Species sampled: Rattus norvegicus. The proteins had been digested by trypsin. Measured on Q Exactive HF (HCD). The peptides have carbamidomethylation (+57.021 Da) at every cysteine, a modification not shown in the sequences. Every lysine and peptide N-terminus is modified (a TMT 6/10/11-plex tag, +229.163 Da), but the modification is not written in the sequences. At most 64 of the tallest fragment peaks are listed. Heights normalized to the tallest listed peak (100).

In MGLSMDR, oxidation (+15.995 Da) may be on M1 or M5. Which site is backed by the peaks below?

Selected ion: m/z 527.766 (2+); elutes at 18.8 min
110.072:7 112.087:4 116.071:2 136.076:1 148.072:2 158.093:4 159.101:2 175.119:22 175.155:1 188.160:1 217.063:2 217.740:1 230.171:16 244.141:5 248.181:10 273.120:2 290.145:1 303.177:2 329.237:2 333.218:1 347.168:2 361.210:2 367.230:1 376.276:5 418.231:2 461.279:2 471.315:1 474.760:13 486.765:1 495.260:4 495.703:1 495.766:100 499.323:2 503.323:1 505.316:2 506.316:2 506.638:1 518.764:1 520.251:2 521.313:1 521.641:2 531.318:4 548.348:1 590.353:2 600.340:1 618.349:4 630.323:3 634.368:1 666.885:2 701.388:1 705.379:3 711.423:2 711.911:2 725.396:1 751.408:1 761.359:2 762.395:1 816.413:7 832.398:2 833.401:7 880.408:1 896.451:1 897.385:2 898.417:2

M5 is the modified position, so the peptide reads MGLSM[Oxidation]DR. There is a fit between b1+ at 361.210, b3+ at 531.318 and b4+ at 618.349 and M5, and none between b1+ at 361.210, b3+ at 531.318 and b4+ at 618.349 and M1.

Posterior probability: 99%
Labelled peaks: y1+ at 175.119 | y2+ at 290.145 | b1+ at 361.210 | b2+ at 418.231 | b3+ at 531.318 | b4+ at 618.349 | b6+ at 880.408 | y1-NH3+ at 158.093 | y2-NH3+ at 273.120 | y6-CH4SO+ at 630.323 | b4-H2O+ at 600.340 | b5-CH4SO+ at 701.388 | b6-CH4SO+ at 816.413 | a1+ at 333.218 | a3+ at 503.323 | a4+ at 590.353 | p-CH4SO++ at 495.766 | p-H2O++ at 518.764 | imm. R-NH3 at 112.087 | whole tag at 230.171